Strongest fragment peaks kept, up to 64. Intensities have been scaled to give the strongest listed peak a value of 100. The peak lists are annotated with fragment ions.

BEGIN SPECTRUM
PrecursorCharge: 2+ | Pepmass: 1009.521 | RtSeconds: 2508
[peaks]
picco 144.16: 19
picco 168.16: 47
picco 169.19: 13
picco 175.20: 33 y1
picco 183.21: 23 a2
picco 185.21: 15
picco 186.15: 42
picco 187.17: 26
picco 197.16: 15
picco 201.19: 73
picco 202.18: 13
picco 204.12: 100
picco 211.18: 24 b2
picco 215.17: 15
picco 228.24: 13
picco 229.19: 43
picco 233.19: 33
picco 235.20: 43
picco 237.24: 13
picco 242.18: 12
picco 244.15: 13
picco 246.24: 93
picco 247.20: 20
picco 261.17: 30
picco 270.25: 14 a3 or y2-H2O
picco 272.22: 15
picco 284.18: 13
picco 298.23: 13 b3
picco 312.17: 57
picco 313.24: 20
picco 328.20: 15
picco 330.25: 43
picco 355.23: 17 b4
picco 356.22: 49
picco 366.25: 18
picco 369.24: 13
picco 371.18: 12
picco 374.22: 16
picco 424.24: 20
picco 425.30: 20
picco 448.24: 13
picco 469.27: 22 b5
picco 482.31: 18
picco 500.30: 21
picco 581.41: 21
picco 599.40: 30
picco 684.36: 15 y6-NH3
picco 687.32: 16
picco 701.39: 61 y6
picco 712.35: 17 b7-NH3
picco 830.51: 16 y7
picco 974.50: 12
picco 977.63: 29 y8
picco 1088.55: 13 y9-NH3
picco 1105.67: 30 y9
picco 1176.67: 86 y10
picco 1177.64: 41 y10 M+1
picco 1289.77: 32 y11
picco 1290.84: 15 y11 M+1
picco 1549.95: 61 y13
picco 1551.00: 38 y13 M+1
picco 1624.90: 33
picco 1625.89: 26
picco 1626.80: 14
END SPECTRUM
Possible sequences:
  LPSGNPYIAQFEPTNTLR	0.99
Molecular formula: C91H140N24O28
Calculated mass: 2017.0269 Da
Matched intensity: 33%
Cleavages seen: 11 of 17
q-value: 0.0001
Neutral mass: 2017.027 Da

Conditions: Biological source: Apis mellifera. For digestion, trypsin was used. Precursors were fragmented using HCD; instrument: Orbitrap Exploris 240. Expect fragment mass errors of up to 0.5 m/z.